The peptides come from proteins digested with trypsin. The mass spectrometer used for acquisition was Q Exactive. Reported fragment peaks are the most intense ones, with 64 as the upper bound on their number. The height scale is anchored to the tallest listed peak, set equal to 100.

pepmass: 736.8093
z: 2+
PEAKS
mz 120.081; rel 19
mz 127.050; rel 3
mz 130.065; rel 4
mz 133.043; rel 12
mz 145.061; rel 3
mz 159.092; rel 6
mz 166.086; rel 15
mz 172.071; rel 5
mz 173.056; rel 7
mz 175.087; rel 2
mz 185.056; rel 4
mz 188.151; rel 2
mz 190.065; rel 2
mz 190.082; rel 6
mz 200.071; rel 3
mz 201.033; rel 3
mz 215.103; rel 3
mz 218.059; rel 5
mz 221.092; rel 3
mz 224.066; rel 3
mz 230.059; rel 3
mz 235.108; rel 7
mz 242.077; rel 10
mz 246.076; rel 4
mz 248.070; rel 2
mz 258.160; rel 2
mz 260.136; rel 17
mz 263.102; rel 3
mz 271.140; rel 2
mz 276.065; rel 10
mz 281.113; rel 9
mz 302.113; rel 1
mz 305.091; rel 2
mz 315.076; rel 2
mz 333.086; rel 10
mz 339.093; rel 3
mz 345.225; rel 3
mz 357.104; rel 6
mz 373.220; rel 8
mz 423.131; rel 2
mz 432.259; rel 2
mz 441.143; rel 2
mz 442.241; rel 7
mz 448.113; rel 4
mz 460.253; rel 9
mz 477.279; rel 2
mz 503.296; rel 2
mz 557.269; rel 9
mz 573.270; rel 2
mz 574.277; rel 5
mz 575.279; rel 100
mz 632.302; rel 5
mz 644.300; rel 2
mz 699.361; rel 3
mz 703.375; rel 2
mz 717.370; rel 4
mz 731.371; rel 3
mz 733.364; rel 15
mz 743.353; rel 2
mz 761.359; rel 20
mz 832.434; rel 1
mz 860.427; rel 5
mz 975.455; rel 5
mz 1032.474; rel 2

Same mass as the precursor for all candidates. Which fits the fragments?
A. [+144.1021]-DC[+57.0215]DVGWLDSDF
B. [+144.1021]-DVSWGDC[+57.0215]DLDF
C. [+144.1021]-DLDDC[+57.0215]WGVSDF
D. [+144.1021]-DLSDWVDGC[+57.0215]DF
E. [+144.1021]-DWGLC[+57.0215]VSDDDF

Which one? D, [+144.1021]-DLSDWVDGC[+57.0215]DF.

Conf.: near certain, 99%
What each peak is:
| m/z | ion |
|---|---|
| 166.086 | y1 +F |
| 281.113 | y2 +D |
| 441.143 | y3 +C[+57.0215] |
| 260.136 | b1 +[+144.1021]-D |
| 373.220 | b2 +L |
| 460.253 | b3 +S |
| 575.279 | b4 +D |
| 761.359 | b5 +W |
| 860.427 | b6 +V |
| 975.455 | b7 +D |
| 1032.474 | b8 +G |
| 263.102 | y2-18 |
| 423.131 | y3-18 |
| 442.241 | b3-18 |
| 557.269 | b4-18 |
| 743.353 | b5-18 |
| 345.225 | a2 |
| 432.259 | a3 |
| 733.364 | a5 |
| 832.434 | a6 |
| 145.061 | internal DG-28 |
| 173.056 | internal DG |
| 190.065 | internal GC[+57.0215]-28 |
| 215.103 | internal VD |
| 218.059 | internal GC[+57.0215] |
| 248.070 | internal C[+57.0215]D-28 |
| 276.065 | internal C[+57.0215]D |
| 302.113 | internal DW |
| 333.086 | internal DGC[+57.0215] |
| 448.113 | internal DGC[+57.0215]D |
| 120.081 | imm(F) |
| 133.043 | imm(C(cam)) |
| 159.092 | imm(W) |